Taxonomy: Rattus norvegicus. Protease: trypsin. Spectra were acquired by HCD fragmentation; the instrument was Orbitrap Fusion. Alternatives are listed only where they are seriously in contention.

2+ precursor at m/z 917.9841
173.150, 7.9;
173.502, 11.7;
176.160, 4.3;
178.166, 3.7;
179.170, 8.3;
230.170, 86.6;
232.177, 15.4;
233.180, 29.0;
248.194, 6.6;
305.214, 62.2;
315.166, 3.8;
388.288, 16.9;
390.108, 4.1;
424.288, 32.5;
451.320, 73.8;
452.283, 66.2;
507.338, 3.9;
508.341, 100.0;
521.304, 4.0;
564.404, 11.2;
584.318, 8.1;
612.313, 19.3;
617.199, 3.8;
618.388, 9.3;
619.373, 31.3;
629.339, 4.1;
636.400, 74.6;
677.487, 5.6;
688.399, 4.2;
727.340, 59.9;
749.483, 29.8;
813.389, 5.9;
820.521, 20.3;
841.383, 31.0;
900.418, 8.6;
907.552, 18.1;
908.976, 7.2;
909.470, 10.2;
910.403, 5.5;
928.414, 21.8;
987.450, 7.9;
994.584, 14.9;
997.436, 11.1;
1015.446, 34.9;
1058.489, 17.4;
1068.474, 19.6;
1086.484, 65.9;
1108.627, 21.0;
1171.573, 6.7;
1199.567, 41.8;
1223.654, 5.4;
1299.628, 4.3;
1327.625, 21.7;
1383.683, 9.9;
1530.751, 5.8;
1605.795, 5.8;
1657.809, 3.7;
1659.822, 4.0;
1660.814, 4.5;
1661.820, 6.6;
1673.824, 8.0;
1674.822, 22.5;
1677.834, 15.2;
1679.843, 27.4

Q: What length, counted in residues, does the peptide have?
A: Residue count: 11.

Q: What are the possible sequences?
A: [+304.2071]-FC[+57.0215]DNSSAIQGK[+304.2071]
Estimated confidence: almost certain
Next best: -

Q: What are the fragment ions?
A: y1 (451.320), y2 (508.341), y3 (636.400), y4 (749.483), y5 (820.521), y6 (907.552), y7 (994.584), y8 (1108.627), y9 (1223.654), y10 (1383.683), b1 (452.283), b2 (612.313), b3 (727.340), b4 (841.383), b5 (928.414), b6 (1015.446), b7 (1086.484), b8 (1199.567), b9 (1327.625), y3-H2O (618.388), y3-NH3 (619.373), b5-H2O (910.403), b6-H2O (997.436), b7-H2O (1068.474), a1 (424.288), a2 (584.318), a4 (813.389), a5 (900.418), a6 (987.450), a7 (1058.489), a8 (1171.573), a9 (1299.628), prec-H2O^2 (908.976), prec-NH3^2 (909.470), internal C[+57.0215]DN (390.108), intact tag (305.214)

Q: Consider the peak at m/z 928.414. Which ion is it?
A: The peak at m/z 928.414 belongs to b5, i.e. the first 5 residues (FCDNS), charge 1+.

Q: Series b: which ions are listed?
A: b1, b2, b3, b4, b5, b6, b7, b8 and b9.

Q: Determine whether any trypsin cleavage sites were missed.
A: None present.

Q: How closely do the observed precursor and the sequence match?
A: The mass error is -0.2 ppm, as the calculated m/z is 917.9843.